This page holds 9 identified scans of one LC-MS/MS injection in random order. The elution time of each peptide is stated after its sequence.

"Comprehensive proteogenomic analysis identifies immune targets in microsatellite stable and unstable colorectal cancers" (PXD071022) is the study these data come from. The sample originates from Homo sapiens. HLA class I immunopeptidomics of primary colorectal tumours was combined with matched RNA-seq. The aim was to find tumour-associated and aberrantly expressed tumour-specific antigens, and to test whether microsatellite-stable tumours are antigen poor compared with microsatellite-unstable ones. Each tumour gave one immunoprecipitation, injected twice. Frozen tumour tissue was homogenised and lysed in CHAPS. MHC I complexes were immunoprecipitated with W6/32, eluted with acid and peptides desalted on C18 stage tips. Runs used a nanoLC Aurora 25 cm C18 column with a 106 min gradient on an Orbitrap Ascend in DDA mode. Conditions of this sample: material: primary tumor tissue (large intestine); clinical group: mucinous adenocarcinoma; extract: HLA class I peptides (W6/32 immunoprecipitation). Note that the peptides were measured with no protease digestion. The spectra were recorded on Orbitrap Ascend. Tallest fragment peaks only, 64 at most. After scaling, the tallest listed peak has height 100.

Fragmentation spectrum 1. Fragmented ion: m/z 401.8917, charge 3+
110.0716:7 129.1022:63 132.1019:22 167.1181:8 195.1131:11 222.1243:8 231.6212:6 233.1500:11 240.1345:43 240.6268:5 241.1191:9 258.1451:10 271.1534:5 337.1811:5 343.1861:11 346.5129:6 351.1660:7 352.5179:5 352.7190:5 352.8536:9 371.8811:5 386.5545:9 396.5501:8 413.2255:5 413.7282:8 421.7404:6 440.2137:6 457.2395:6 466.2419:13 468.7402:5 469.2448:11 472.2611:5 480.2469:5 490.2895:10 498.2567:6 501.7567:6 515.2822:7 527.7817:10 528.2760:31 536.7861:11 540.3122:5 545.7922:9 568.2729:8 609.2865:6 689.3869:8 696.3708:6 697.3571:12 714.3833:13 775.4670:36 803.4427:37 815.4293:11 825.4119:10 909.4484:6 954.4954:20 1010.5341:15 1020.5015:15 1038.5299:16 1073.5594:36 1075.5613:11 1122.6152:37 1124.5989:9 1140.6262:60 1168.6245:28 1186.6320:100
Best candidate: KEKEAQKETI
Assignment confidence: very strong
Lower-ranked matches: none
Fragment assignments: b2-H2O at 240.1345 | b9-NH3²⁺ at 528.2760 | y1 at 132.1019 | b8-NH3 at 954.4954 | b6 at 714.3833 | b6-NH3 at 697.3571 | b9²⁺ at 536.7861 | y9 at 1075.5613 | y2 at 233.1500 | b2 at 258.1451 | b9-H2O²⁺ at 527.7817 | y4 at 490.2895 | b2-NH3 at 241.1191 | y6 at 689.3869 | b4 at 515.2822 | b4-NH3 at 498.2567 | b7²⁺ at 421.7404 | b6-H2O at 696.3708 | int(KEAQ) at 457.2395 | b7-NH3²⁺ at 413.2255
Elution time: 12.1 minutes

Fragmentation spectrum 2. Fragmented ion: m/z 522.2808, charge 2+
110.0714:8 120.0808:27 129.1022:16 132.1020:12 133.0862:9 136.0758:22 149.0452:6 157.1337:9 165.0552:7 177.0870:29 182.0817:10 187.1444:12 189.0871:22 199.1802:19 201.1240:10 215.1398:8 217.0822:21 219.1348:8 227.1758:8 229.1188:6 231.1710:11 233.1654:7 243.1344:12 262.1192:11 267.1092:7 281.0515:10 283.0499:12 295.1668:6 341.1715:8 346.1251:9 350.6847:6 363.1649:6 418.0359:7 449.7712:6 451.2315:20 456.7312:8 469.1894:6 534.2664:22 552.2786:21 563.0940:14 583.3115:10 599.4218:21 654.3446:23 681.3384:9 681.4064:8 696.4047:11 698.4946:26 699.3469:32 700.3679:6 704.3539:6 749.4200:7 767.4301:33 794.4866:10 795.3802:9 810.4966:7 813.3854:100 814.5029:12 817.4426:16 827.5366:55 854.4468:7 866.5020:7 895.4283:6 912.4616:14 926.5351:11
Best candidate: HEAITFNVI
Assignment confidence: very strong
Lower-ranked matches: none
Fragment assignments: b7 at 813.3854 | b6 at 699.3469 | Imm-F at 120.0808 | b5-H2O at 534.2664 | b5 at 552.2786 | b4 at 451.2315 | b8 at 912.4616 | y1 at 132.1020 | y2 at 231.1710 | b6-H2O at 681.3384 | b7-H2O at 795.3802 | b6-H2O²⁺ at 341.1715 | Imm-H at 110.0714 | b8²⁺ at 456.7312 | b2 at 267.1092 | b8-NH3 at 895.4283 | int(TFN) at 363.1649
Likely also present: SEEVVRLLV (2+), giving b2 at 217.0822 | b3 at 346.1251 | y5 at 599.4218 | y6 at 698.4946 | b6 at 700.3679 | y7 at 827.5366 | b8 at 926.5351
Elution time: 88.5 minutes

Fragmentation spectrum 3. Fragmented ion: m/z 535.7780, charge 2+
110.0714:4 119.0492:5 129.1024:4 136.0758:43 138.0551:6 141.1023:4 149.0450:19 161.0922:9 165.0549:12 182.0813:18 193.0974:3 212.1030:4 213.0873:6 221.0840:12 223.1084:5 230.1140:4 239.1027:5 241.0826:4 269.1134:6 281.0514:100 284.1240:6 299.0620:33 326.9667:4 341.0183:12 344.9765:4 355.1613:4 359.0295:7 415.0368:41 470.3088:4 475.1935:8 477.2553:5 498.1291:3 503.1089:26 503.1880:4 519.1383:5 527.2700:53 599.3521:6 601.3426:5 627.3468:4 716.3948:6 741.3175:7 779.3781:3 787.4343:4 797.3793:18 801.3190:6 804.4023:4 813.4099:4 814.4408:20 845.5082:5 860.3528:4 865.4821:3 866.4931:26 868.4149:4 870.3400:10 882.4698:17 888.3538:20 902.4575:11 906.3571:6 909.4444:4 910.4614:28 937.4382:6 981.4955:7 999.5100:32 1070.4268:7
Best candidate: APDAANKEIAA
Assignment confidence: very strong
Lower-ranked matches: none
Fragment assignments: y10 at 999.5100 | b9 at 910.4614 | b8 at 797.3793 | a9 at 882.4698 | y9 at 902.4575 | y2 at 161.0922 | b10 at 981.4955 | y7 at 716.3948 | b3 at 284.1240 | a2 at 141.1023 | y6-H2O at 627.3468 | b4 at 355.1613 | y8 at 787.4343
Likely also present: YSDHPSGGSY (2+), giving y1 at 182.0813 | y2 at 269.1134 | b4 at 503.1880 | b8 at 801.3190 | b9 at 888.3538 | y9 at 906.3571
Elution time: 27.8 minutes

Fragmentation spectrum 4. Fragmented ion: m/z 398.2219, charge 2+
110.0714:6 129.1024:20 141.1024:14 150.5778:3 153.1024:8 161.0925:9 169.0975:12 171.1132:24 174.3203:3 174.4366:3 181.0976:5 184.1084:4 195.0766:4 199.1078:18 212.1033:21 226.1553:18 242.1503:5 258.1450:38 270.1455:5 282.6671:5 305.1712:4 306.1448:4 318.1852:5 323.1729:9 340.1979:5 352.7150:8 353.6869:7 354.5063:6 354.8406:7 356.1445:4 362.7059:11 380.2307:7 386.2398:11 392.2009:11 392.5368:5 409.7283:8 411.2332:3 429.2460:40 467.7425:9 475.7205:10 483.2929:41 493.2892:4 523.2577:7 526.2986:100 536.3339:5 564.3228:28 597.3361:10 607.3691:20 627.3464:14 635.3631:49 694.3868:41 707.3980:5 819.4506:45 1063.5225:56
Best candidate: TPNPKPAA
Assignment confidence: very strong
Lower-ranked matches: none
Fragment assignments: y7 at 694.3868 | y5 at 483.2929 | y3 at 258.1450 | a2 at 171.1132 | b2 at 199.1078 | y4 at 386.2398 | y6 at 597.3361 | y2 at 161.0925 | y5²⁺ at 242.1503 | int(NPK) at 340.1979 | b2-H2O at 181.0976
Elution time: 14.1 minutes

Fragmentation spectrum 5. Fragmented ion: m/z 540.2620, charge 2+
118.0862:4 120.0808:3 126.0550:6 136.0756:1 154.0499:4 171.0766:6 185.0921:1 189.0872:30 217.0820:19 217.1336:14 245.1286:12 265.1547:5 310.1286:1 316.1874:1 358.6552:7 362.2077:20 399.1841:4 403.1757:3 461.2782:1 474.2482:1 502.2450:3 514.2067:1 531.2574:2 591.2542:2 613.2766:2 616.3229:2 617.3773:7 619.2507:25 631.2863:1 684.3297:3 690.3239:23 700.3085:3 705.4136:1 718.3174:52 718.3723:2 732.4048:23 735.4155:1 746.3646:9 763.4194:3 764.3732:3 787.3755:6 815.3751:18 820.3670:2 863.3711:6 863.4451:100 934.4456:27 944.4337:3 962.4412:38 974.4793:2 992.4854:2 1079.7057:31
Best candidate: SEMDRVPFV
Assignment confidence: very strong
Lower-ranked matches: none
Fragment assignments: y7 at 863.4451 | b6 at 718.3174 | b8 at 962.4412 | a2 at 189.0872 | a8 at 934.4456 | b5 at 619.2507 | a6 at 690.3239 | y6 at 732.4048 | y3 at 362.2077 | b2 at 217.0820 | b7 at 815.3751 | int(PF-CO) at 217.1336 | int(PF) at 245.1286 | y5 at 617.3773 | a7 at 787.3755 | y2 at 265.1547 | y1 at 118.0862 | b7-H2O²⁺ at 399.1841 | b6-H2O at 700.3085 | b8-H2O at 944.4337 | int(MDRV) at 502.2450 | Imm-F at 120.0808 | int(MDR) at 403.1757 | a5 at 591.2542 | y8 at 992.4854 | y8-H2O at 974.4793 | parent-H2O²⁺ at 531.2574 | y4 at 461.2782 | b5²⁺ at 310.1286
Elution time: 81.6 minutes

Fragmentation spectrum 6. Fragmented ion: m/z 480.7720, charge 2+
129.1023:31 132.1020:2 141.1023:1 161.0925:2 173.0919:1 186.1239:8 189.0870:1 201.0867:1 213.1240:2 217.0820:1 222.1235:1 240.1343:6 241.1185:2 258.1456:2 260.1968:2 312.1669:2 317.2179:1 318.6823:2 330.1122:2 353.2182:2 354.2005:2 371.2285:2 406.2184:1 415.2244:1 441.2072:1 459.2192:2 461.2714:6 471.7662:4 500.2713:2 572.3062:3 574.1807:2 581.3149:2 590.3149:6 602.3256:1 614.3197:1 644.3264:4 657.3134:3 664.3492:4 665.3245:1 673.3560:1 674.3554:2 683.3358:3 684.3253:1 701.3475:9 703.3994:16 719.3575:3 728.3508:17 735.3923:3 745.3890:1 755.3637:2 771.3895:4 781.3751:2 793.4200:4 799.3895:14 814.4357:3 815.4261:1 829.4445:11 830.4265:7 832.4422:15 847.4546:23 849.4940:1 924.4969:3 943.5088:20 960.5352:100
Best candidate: KELEGSGKI
Assignment confidence: very strong
Lower-ranked matches: none
Fragment assignments: parent at 960.5352 | y7 at 703.3994 | y8 at 832.4422 | b8 at 829.4445 | b7 at 701.3475 | y6 at 590.3149 | y5 at 461.2714 | b2-H2O at 240.1343 | b6 at 644.3264 | parent-H2O²⁺ at 471.7662 | b7-H2O at 683.3358 | y6-H2O at 572.3062 | y8-H2O at 814.4357 | b4 at 500.2713 | b3 at 371.2285 | y2 at 260.1968 | y1 at 132.1020 | b2 at 258.1456 | b3-NH3 at 354.2005 | b3-H2O at 353.2182 | b2-NH3 at 241.1185 | a7 at 673.3560 | b8²⁺ at 415.2244 | y3 at 317.2179 | b8-H2O²⁺ at 406.2184 | b7-NH3 at 684.3253
Elution time: 23.1 minutes

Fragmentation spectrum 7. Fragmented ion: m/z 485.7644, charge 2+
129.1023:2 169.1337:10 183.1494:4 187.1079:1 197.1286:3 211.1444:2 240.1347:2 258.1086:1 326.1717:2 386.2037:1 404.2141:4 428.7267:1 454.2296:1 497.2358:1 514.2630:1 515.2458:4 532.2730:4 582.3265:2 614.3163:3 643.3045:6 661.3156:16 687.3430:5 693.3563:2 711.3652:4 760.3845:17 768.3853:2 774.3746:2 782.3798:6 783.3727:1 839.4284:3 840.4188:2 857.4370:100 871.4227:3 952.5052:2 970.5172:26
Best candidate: IPVEQKEGA
Assignment confidence: very strong
Lower-ranked matches: none
Fragment assignments: y8 at 857.4370 | parent at 970.5172 | y7 at 760.3845 | y6 at 661.3156 | int(PV-CO) at 169.1337 | y6-H2O at 643.3045 | int(PVEQKE) at 711.3652 | y5 at 532.2730 | y5-NH3 at 515.2458 | a2 at 183.1494 | y4 at 404.2141 | int(PV) at 197.1286 | y8-H2O at 839.4284 | b2 at 211.1444 | int(PVEQK) at 582.3265 | int(PVE) at 326.1717 | y4-H2O at 386.2037 | int(PVEQ) at 454.2296 | y5-H2O at 514.2630 | y3-H2O at 258.1086
Elution time: 21.9 minutes

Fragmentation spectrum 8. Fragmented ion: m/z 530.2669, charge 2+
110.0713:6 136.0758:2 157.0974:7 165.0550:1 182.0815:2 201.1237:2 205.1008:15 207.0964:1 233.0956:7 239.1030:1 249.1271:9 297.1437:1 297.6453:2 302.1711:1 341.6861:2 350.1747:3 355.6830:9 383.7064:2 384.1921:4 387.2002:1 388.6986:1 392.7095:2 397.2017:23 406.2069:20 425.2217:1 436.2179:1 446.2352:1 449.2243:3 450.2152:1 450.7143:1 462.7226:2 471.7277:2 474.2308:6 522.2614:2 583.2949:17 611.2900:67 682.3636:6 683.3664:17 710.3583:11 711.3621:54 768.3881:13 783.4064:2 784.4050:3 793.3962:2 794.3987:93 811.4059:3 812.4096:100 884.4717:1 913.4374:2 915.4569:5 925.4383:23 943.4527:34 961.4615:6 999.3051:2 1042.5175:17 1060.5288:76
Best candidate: RETSHVTMV
Assignment confidence: very strong
Lower-ranked matches: none
Fragment assignments: b5 at 611.2900 | b7-H2O²⁺ at 397.2017 | b7²⁺ at 406.2069 | a5 at 583.2949 | b6 at 710.3583 | b6²⁺ at 355.6830 | y2 at 249.1271 | a6 at 682.3636 | b4 at 474.2308 | Imm-H at 110.0713 | y3 at 350.1747 | b7 at 811.4059 | b7-H2O at 793.3962 | a7 at 783.4064 | b8²⁺ at 471.7277 | b8-H2O²⁺ at 462.7226 | a4 at 446.2352 | b3 at 387.2002 | b5-H2O²⁺ at 297.1437
Elution time: 28.7 minutes

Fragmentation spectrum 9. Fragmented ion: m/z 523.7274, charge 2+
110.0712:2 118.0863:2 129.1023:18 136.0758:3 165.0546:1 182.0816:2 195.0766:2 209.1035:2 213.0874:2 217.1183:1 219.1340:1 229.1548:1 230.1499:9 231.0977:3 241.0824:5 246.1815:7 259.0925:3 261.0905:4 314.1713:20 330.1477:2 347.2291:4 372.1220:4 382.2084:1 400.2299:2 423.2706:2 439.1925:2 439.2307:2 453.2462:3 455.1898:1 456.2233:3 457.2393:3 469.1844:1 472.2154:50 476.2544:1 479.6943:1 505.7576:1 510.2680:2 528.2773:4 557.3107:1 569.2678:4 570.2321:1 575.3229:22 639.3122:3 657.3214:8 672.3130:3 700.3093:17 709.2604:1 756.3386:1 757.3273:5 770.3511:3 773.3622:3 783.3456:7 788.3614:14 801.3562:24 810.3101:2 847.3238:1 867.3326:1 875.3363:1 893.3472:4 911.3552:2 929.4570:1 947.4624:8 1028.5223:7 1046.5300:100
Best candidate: EEMEAHTTV
Assignment confidence: very strong
Lower-ranked matches: none
Fragment assignments: y7 at 788.3614 | y6 at 657.3214 | b2-H2O at 241.0824 | y5 at 528.2773 | b3-H2O at 372.1220 | y6-H2O at 639.3122 | a2 at 231.0977 | y4 at 457.2393 | b2 at 259.0925 | y7-H2O at 770.3511 | y5-H2O at 510.2680 | b7-H2O at 810.3101 | b8-H2O at 911.3552 | y4-H2O at 439.2307 | Imm-H at 110.0712 | y1 at 118.0863 | b6-H2O at 709.2604 | y2 at 219.1340
Likely also present: READPMTKV (2+), giving y2 at 246.1815 | y3 at 347.2291 | b4 at 472.2154 | b5 at 569.2678 | y5 at 575.3229 | b6 at 700.3093 | b7 at 801.3562 | b8 at 929.4570
Elution time: 30.4 minutes